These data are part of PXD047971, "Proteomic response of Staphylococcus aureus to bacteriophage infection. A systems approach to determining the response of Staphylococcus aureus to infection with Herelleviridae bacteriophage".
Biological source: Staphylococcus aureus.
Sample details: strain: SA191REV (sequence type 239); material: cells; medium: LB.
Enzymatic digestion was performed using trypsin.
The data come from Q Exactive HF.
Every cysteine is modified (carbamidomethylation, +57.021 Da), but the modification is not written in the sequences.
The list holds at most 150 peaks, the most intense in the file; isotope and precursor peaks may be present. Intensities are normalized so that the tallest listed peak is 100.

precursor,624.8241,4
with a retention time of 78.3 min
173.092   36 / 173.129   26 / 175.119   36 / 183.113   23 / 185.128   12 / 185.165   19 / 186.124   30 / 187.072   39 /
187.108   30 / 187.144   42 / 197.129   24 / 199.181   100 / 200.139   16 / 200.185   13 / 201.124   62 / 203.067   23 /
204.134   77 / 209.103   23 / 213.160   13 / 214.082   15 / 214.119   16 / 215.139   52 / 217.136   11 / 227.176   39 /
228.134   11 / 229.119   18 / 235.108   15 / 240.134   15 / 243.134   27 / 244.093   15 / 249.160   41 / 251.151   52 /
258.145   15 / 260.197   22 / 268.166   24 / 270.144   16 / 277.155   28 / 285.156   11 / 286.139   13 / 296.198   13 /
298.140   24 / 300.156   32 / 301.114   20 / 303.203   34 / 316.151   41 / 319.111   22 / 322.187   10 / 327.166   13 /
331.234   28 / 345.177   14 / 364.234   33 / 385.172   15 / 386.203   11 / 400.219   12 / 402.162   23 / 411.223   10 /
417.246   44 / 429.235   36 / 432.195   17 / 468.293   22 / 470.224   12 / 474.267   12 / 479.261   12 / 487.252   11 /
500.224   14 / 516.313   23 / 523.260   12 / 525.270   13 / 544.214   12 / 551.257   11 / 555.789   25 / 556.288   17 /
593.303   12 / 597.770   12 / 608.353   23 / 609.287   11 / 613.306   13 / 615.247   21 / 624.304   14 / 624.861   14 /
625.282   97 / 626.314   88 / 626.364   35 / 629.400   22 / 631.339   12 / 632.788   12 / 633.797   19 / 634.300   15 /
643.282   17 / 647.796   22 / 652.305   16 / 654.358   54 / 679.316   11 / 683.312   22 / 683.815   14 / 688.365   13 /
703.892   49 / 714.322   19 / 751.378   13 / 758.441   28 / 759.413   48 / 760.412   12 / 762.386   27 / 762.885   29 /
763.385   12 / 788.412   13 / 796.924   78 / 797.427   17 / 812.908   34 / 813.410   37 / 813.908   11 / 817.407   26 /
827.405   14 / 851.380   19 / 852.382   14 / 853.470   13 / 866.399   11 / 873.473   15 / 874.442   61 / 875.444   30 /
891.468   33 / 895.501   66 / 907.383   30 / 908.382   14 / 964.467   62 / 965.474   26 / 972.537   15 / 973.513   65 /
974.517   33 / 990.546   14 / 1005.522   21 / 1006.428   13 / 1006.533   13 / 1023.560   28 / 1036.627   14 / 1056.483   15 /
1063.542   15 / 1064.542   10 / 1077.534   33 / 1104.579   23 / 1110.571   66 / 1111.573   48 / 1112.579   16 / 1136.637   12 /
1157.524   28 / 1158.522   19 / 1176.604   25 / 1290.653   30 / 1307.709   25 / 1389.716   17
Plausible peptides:
- LLSDLSSGVTGENIHVDSGFHAIK - very likely
Formula: C109H174N30O37
Cleavages seen: 11 of 23
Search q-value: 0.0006
Residues whose order the peaks leave open: S3-D4, L5-V9, G11-I14, S18-F20, I23-K24
Peak assignments: 199.181 [a2], 200.185 [a2 isotope], 227.176 [b2], 260.197 [y2], 296.198 [b3-H2O], 331.234 [y3], 411.223 [b4-H2O], 429.235 [b4], 468.293 [y4], 555.789 [y10^2], 556.288 [y10^2 isotope], 759.413 [y7], 760.412 [y7 isotope], 762.386 [b15^2], 762.885 [b15^2 isotope], 763.385 [b15^2 2nd isotope], 812.908 [y15^2], 813.410 [y15^2 isotope], 813.908 [y15^2 2nd isotope], 874.442 [y8], 875.444 [y8 isotope], 973.513 [b10], 974.517 [b10 isotope], 1110.571 [y10], 1111.573 [y10 isotope], 1112.579 [y10 2nd isotope]